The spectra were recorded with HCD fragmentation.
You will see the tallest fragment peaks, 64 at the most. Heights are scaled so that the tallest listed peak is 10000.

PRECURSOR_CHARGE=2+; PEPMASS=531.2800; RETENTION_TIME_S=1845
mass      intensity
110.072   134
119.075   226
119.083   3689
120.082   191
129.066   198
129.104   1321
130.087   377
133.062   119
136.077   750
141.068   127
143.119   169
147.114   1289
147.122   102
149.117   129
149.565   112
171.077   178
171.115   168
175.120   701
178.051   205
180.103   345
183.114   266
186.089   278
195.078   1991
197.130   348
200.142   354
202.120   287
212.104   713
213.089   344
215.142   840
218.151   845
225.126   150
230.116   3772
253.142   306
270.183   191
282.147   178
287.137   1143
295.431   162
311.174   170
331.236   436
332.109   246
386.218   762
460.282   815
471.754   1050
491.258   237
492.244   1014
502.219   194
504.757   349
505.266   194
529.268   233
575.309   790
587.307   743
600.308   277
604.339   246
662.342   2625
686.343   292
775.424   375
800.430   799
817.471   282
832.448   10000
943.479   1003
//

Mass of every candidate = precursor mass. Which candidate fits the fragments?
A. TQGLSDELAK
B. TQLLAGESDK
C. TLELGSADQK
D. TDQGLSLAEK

TQGLSDELAK, listed as A. Matches among the b and y ions: 10 for A, 4 for B, 2 for C and 2 for D.

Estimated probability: 0.99
Fragment assignments: y1 (147.114), y2 (218.151), y3 (331.236), y4 (460.282), y5 (575.309), y6 (662.342), y7 (775.424), y8 (832.448), b2 (230.116), b3 (287.137), y1-H2O (129.104), y1-NH3 (130.087), y2-H2O (200.142), y9-NH3 (943.479), y9-H2O^2 (471.754), b2-H2O (212.104), b2-NH3 (213.089), a2 (202.120), int(GL-CO) (143.119), int(GL) (171.115), int(QG) (186.089), int(SDE) (332.109)